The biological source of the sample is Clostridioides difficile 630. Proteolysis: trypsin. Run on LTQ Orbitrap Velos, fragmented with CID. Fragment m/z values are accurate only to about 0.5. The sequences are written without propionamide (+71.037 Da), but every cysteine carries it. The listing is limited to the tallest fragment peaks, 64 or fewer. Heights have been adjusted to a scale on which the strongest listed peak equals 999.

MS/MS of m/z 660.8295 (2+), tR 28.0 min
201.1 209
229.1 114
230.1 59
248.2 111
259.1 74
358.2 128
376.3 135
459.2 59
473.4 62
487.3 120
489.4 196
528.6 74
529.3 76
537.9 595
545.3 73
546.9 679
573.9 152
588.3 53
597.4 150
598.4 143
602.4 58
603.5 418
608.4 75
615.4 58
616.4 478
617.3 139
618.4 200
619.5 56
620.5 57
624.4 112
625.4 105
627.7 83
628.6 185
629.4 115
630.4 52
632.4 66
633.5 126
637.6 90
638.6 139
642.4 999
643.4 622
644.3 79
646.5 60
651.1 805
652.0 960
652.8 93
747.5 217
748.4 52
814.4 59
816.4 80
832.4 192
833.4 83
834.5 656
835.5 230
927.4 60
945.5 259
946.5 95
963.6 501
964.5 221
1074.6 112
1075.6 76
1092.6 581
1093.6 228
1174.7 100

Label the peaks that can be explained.
y2 +TK (248.2), y3 +K (376.3), y4 +I (489.4), y5 +E (618.4), y6 +E (747.5), y7 +S (834.5), y8 +E (963.6), y9 +E (1092.6), y9(2+) (546.9), y10(2+) +I (603.5), b2 +DI (229.1), b3 +E (358.2), b4 +E (487.3), b7 +SEE (832.4), b10 +IKT (1174.7), y7-H2O (816.4), y9-H2O (1074.6), b7-H2O (814.4), b8-H2O (927.4), a2 (201.1), a4 (459.2), b8 or y8-H2O (945.5), parent-H2O(2+) (652.0), y5 13C (619.5), y6 13C (748.4), b7 13C (833.4), y7 13C (835.5), y8 13C (964.5), y9 13C (1093.6)

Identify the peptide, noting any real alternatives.
DIEESEEIKTK, probability 0.99

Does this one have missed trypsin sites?
Missed cleavage count: 1; located after K9.

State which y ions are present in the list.
y2, y3, y4, y5, y6, y7, y8, y9 and y10.

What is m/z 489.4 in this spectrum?
m/z 489.4 is assigned as y4, that is, the last 4 residues (IKTK), charge 1+.